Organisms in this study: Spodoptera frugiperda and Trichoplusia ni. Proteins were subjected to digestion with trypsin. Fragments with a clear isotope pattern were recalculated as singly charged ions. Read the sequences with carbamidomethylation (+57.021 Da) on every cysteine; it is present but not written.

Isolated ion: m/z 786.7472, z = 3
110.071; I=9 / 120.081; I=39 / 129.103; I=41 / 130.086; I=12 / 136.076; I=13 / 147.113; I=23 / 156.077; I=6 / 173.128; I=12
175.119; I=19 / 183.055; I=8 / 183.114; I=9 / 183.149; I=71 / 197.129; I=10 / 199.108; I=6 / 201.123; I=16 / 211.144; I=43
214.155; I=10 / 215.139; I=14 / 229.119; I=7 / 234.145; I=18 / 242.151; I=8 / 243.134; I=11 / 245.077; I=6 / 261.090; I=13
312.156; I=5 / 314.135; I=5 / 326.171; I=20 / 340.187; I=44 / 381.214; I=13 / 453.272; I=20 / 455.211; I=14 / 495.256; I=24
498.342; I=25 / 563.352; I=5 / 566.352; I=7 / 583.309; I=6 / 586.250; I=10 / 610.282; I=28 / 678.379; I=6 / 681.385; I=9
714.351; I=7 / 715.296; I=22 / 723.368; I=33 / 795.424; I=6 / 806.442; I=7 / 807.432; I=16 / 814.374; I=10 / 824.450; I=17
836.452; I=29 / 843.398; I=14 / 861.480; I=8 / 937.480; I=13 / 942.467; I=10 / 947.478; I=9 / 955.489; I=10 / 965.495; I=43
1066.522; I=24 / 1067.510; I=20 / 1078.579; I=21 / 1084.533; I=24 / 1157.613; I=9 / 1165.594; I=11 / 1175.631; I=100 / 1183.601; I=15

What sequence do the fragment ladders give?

The precursor is at m/z 786.7472, its charge is 3+, and its neutral mass is 2357.220 Da.

y series, C-terminal end first, starting from the mass of water plus a proton (19.018):
y1 147.113: +128.095 = K
y2 234.145: +87.032 = S
y3 381.214: +147.069 = F
y4 495.256: +114.042 = N
y5 610.282: +115.026 = D
y6 723.368: +113.086 = L/I
y7 836.452: +113.084 = L/I
y8 965.495: +129.043 = E
y9 1078.579: +113.084 = L/I
y10 1175.631: +97.052 = P
Gap between the last y ion and the whole peptide (MH+): 1182.60 = a gap, left open

The b series goes from the N-terminus, and its starting value is a proton (1.007):
b2 242.151: +241.144 = a mass that would fit L/I + Q
b(n) 824.450: +582.299 = a gap, left open
b(n) 955.489: +131.039 = M
b(n) 1084.533: +129.044 = E
b(n) 1183.601: +99.068 = V

Combined: <241.144><582.299>MEVPLELLDNFSK. These steps give only the mass of each gap. L stands for leucine or isoleucine, which have the same mass.

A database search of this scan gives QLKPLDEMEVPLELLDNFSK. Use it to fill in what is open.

QL weighs 241.143, for the gap of 241.144.
KPLDE weighs 582.301, for the gap of 582.299.
Peptide mass: 2357.219 Da (calculated).

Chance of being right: 0.99
What each peak is: 120.081 -> immonium F; 129.103 -> y1-H2O; 130.086 -> y1-NH3; 147.113 -> y1; 183.149 -> int PL-CO; 197.129 -> int VP; 201.123 -> int LD-CO; 211.144 -> int PL; 214.155 -> a2; 215.139 -> int LE-CO; 229.119 -> int LD; 234.145 -> y2; 242.151 -> b2; 243.134 -> int LE; 245.077 -> int DE; 261.090 -> int EM; 326.171 -> int PLD; 340.187 -> int PLE; 381.214 -> y3; 453.272 -> int PLEL; 455.211 -> int PLDE; 495.256 -> y4; 563.352 -> b5-NH3; 566.352 -> int PLELL; 586.250 -> int PLDEM; 610.282 -> y5; 678.379 -> b6-NH3; 681.385 -> int PLELLD; 715.296 -> int PLDEME; 723.368 -> y6; 806.442 -> b7-H2O; 807.432 -> b7-NH3; 824.450 -> b7; 836.452 -> y7; 937.480 -> b8-H2O; 947.478 -> y8-H2O; 955.489 -> b8; 965.495 -> y8; 1066.522 -> b9-H2O; 1067.510 -> b9-NH3; 1078.579 -> y9; 1084.533 -> b9; 1157.613 -> y10-H2O; 1165.594 -> b10-H2O; 1175.631 -> y10; 1183.601 -> b10